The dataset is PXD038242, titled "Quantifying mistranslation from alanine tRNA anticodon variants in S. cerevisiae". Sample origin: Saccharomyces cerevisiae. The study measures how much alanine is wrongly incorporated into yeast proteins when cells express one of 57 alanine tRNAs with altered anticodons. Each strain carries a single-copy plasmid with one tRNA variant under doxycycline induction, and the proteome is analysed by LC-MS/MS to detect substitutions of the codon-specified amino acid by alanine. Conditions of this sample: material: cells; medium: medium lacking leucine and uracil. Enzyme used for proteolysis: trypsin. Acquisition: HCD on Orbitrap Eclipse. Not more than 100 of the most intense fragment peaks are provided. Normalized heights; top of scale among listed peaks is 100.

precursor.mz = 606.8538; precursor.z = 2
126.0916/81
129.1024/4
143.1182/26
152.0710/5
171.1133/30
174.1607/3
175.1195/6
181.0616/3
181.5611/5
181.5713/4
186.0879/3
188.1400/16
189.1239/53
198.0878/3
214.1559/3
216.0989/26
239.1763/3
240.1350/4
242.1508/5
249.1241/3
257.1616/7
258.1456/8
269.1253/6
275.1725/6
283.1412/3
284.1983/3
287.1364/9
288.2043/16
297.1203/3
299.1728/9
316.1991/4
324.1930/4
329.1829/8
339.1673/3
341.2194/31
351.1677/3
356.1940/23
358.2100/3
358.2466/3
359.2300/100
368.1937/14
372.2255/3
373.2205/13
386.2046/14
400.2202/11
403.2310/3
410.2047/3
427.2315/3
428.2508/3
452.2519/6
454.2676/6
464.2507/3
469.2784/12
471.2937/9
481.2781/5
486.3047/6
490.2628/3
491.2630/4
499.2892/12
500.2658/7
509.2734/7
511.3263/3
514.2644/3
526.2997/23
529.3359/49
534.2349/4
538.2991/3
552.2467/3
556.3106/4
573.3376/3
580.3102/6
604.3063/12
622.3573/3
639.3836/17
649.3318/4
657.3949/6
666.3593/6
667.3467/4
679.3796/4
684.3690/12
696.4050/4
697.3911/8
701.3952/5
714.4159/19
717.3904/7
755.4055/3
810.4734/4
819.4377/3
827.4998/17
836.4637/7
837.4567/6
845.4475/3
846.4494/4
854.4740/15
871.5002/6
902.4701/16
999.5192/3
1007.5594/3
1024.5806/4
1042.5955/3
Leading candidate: K[+42.0106]IEGDVIQLR
Estimated probability: 80%
Could also be: K[+42.0106]IGEDVIQLR (10%)
Two adjacent residues could be the other way round.
Observed mass: 1211.693 Da
Explained peaks for the first candidate: 126.0916 [imm K(ac)-NH3] | 143.1182 [a1] | 175.1195 [y1] | 284.1983 [b2] | 288.2043 [y2] | 372.2255 [y6^2+] | 452.2519 [b4-H2O] | 1024.5806 [y9-H2O] | 1042.5955 [y9]